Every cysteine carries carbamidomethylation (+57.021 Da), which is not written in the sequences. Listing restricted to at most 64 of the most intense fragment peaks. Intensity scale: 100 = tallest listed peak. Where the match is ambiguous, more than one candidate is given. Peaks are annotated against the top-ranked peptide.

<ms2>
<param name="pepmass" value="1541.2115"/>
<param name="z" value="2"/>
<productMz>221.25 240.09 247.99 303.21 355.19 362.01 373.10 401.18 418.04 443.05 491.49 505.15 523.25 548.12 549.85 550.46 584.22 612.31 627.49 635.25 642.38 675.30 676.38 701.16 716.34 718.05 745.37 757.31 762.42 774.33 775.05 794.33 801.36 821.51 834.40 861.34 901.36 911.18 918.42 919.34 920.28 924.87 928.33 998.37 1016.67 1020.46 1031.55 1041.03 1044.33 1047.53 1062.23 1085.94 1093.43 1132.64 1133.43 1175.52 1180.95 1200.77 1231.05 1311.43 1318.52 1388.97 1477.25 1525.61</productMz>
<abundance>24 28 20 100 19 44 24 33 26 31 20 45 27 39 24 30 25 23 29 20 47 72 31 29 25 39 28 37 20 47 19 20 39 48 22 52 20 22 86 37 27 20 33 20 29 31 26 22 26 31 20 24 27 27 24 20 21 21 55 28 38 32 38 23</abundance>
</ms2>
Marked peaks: 303.21 (y2), 362.01 (b3), 418.04 (y3), 443.05 (b4-H2O), 505.15 (y4), 548.12 (b5), 675.30 (y6), 676.38 (y6 13C), 701.16 (b7-H2O), 757.31 (y7-NH3), 762.42 (y14++), 774.33 (y7), 861.34 (y8), 901.36 (y9-NH3), 918.42 (y9), 919.34 (y9 13C), 1031.55 (y10), 1041.03 (y19-H2O++), 1132.64 (y11)
Possible identities: {"DDMVSNGYTNIFSNDYLTLGSVGISDQR": "highly likely, 90%"}
Modifications: none; Chemical formula: C131H201N35O49S; Calculated monoisotopic mass: 3080.4033 Da; Mass error: +1.7 ppm; Bond coverage: 12 of 27; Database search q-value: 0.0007; Protein's organism: Trichodesmium erythraeum

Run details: This one is from Trichodesmium erythraeum IMS101. Recorded for this sample: strain: IMS101. Peptides were generated by digestion with trypsin. The data come from Orbitrap Fusion. Low-resolution MS/MS; allow 0.5 m/z on fragment masses.